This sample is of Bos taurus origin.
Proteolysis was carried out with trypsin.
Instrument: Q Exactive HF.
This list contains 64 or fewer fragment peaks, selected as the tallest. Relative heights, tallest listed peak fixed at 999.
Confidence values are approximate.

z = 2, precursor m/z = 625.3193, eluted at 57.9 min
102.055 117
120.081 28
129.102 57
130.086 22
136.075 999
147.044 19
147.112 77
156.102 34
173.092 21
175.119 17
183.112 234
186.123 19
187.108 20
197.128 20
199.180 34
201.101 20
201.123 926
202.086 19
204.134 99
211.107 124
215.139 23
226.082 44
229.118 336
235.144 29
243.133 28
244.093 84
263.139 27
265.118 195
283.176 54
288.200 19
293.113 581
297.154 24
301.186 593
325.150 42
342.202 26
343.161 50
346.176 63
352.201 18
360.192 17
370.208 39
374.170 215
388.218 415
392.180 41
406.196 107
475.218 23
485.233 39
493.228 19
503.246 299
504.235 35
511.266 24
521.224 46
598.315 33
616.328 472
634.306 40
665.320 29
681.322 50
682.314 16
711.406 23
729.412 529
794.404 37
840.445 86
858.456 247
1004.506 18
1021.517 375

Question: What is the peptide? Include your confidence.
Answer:
- EVYELLDSPGK - confident

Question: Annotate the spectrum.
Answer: a1 = 102.055, y1-H2O = 129.102, y1-NH3 = 130.086, imm Y = 136.075, y1 = 147.112, y2-H2O = 186.123, y2-NH3 = 187.108, a2 = 201.123, y2 = 204.134, b2-H2O = 211.107, internal EL-CO = 215.139, b2 = 229.118, internal VY-CO = 235.144, internal EL = 243.133, internal VY = 263.139, internal YE-CO = 265.118, y3-H2O = 283.176, internal YE = 293.113, y3 = 301.186, internal LLD = 342.202, y4-H2O = 370.208, b3-H2O = 374.170, y4 = 388.218, b3 = 392.180, internal YEL = 406.196, y5-H2O = 485.233, a4 = 493.228, y5 = 503.246, y9(2+) = 511.266, b4 = 521.224, y6-H2O = 598.315, y6 = 616.328, b5 = 634.306, y7-H2O = 711.406, y7 = 729.412, y8-H2O = 840.445, y8 = 858.456, y9 = 1021.517

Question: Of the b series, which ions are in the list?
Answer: b2, b3, b4 and b5.